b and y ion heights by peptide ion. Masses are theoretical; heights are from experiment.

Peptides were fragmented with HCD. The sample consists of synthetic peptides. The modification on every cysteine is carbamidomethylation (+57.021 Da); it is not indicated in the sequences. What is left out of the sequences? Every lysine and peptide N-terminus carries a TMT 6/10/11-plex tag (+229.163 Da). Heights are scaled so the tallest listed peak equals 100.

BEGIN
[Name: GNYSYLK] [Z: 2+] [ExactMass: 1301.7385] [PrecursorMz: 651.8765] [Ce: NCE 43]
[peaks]
287.192 / 39 = b1; 376.276 / 100 = y1; 401.235 / 71 = b2; 489.360 / 56 = y2; 564.298 / 51 = b3; 651.330 / 85 = b4; 739.455 / 30 = y4; 814.393 / 52 = b5
902.518 / 10 = y5; 927.477 / 18 = b6; 1016.561 / 5 = y6
END

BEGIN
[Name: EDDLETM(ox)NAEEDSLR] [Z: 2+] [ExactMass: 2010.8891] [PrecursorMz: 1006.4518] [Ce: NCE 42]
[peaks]
175.119 / 57 = y1; 288.203 / 11 = y2; 359.213 / 26 = b1; 375.235 / 82 = y3; 474.240 / 40 = b2; 490.262 / 16 = y4; 589.267 / 100 = b3; 619.305 / 10 = y5
702.351 / 25 = b4; 748.347 / 3 = y6; 819.384 / 3 = y7; 831.393 / 22 = b5; 932.441 / 8 = b6; 933.427 / 13 = y8
END

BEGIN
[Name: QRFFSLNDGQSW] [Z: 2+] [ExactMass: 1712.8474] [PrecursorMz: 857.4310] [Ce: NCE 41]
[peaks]
205.097 / 56 = y1; 292.129 / 34 = y2; 358.229 / 18 = b1; 504.795 / 11 = b6(2+); 514.330 / 23 = b2; 561.817 / 32 = b7(2+); 619.330 / 100 = b8(2+); 647.841 / 34 = b9(2+)
661.398 / 7 = b3; 711.870 / 11 = b10(2+); 808.467 / 12 = b4; 895.499 / 22 = b5; 1008.583 / 19 = b6; 1122.626 / 22 = b7; 1237.653 / 63 = b8; 1294.674 / 27 = b9
1422.733 / 3 = b10
END

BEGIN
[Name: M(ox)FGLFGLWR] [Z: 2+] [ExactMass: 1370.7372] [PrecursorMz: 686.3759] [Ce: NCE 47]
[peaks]
175.119 / 100 = y1; 361.198 / 17 = y2; 377.206 / 8 = b1; 474.282 / 5 = y3; 524.274 / 4 = b2; 531.304 / 13 = y4; 581.295 / 9 = b3; 678.372 / 12 = y5
694.380 / 5 = b4; 791.456 / 4 = y6; 848.478 / 13 = y7; 995.546 / 20 = y8
END

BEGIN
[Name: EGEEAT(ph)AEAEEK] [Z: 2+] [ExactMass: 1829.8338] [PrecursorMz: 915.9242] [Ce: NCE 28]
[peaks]
359.213 / 23 = b1; 376.276 / 35 = y1; 416.234 / 5 = b2; 505.318 / 28 = y2; 545.277 / 26 = b3; 634.361 / 16 = y3; 674.319 / 37 = b4; 705.398 / 36 = y4
745.357 / 23 = b5; 834.441 / 20 = y5; 905.478 / 100 = y6; 1126.450 / 17 = b8; 1157.529 / 7 = y8; 1197.487 / 7 = b9; 1326.530 / 7 = b10; 1455.573 / 9 = b11
1472.635 / 7 = y11
END

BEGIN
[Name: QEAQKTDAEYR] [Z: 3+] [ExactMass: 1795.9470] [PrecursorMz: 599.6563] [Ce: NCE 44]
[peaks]
175.119 / 65 = y1; 338.182 / 100 = y2; 358.229 / 28 = b1; 487.271 / 35 = b2; 522.316 / 12 = b5(2+); 538.262 / 65 = y4; 558.308 / 17 = b3; 630.353 / 69 = b7(2+)
653.289 / 7 = y5; 655.849 / 13 = y9(2+); 665.872 / 17 = b8(2+); 686.367 / 19 = b4; 720.370 / 9 = y10(2+); 730.393 / 30 = b9(2+); 754.337 / 12 = y6; 811.925 / 12 = b10(2+)
END

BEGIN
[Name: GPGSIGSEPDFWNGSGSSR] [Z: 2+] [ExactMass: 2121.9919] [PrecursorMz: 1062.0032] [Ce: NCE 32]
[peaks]
175.119 / 15 = y1; 262.151 / 3 = y2; 287.192 / 32 = b1; 406.204 / 6 = y4; 441.266 / 9 = b3; 493.237 / 6 = y5; 528.298 / 35 = b4; 550.258 / 12 = y6
641.382 / 24 = b5; 664.301 / 12 = y7; 698.403 / 12 = b6; 785.435 / 18 = b7; 850.380 / 12 = y8; 914.478 / 56 = b8; 918.911 / 3 = y18(2+); 997.449 / 100 = y9
1112.476 / 3 = y10; 1126.558 / 56 = b10; 1209.528 / 62 = y11; 1273.626 / 15 = b11; 1338.571 / 6 = y12; 1425.603 / 9 = y13; 1459.706 / 6 = b12; 1482.624 / 29 = y14
1573.748 / 6 = b13; 1595.708 / 9 = y15; 1682.740 / 6 = y16; 1739.762 / 3 = y17; 1836.815 / 12 = y18; 1948.887 / 6 = b18
END

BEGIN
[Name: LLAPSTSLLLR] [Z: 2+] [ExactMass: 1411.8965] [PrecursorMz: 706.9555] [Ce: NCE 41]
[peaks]
175.119 / 73 = y1; 288.203 / 8 = y2; 343.254 / 100 = b1; 401.287 / 6 = y3; 456.338 / 74 = b2; 514.371 / 5 = y4; 527.375 / 74 = b3; 601.403 / 6 = y5
702.451 / 4 = y6; 711.460 / 8 = b5; 789.483 / 5 = y7; 812.508 / 7 = b6; 886.536 / 42 = y8; 899.540 / 21 = b7; 957.573 / 28 = y9; 1012.624 / 10 = b8
1070.657 / 32 = y10; 1125.708 / 4 = b9
END

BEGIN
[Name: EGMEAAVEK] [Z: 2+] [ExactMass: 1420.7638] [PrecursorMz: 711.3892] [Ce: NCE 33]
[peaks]
359.213 / 80 = b1; 376.276 / 93 = y1; 416.234 / 26 = b2; 505.318 / 77 = y2; 547.275 / 51 = b3; 604.387 / 55 = y3; 675.424 / 66 = y4; 676.317 / 99 = b4
746.461 / 82 = y5; 747.354 / 76 = b5; 818.392 / 100 = b6; 875.504 / 49 = y6; 917.460 / 76 = b7; 1006.544 / 19 = y7; 1046.503 / 66 = b8; 1063.566 / 89 = y8
END